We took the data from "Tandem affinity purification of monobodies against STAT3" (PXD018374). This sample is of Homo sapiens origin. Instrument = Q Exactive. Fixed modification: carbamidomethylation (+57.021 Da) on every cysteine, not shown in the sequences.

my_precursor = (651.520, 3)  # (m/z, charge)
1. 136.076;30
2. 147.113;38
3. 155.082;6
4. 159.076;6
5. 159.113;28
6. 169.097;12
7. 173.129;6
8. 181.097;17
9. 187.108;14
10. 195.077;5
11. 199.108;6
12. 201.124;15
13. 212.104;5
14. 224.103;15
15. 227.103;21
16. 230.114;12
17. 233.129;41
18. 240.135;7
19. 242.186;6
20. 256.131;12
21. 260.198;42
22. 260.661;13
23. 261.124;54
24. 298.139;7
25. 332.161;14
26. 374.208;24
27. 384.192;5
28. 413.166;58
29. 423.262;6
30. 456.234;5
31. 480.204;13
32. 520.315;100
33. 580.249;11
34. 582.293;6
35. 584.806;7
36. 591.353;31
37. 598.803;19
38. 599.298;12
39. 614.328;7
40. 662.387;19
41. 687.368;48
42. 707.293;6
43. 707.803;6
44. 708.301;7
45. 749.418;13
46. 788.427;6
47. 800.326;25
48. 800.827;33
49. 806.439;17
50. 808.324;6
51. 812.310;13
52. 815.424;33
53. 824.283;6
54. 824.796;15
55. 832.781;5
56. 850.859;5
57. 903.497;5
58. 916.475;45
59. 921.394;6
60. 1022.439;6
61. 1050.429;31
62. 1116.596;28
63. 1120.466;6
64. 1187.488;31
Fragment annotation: no assignments
Possible identities: no confident match
Precursor neutral mass: 1951.538 Da